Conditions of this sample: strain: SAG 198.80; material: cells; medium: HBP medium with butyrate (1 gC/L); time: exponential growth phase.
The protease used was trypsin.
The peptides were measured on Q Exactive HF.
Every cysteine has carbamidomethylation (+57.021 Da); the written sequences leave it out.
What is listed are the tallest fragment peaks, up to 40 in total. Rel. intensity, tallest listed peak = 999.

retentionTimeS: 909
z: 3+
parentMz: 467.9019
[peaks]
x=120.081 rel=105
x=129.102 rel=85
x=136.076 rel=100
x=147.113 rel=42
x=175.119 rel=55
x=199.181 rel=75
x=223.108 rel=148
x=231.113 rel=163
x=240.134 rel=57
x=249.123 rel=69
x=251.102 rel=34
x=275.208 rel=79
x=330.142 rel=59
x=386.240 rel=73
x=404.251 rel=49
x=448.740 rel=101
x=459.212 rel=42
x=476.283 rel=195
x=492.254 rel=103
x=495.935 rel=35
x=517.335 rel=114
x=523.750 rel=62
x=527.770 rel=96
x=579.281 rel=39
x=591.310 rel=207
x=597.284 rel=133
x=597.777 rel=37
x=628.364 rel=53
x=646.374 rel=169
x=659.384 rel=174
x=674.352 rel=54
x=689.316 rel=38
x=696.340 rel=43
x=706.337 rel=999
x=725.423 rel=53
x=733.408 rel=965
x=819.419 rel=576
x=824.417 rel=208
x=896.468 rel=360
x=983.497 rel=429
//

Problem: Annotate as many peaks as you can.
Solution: 120.081: Imm-F, 129.102: y1-H2O, 136.076: Imm-Y, 147.113: y1, 223.108: internal-SY-CO, 249.123: a2, 251.102: internal-SY, 275.208: y2, 330.142: b3-H2O, 386.240: y3-H2O, 404.251: y3, 448.740: y7^2, 492.254: y8^2, 517.335: y4, 527.770: y9^2, 628.364: y5-H2O, 646.374: y5, 733.408: y6, 896.468: y7, 983.497: y8

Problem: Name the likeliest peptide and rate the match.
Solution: EFAASYSEIEKK
Confidence: very high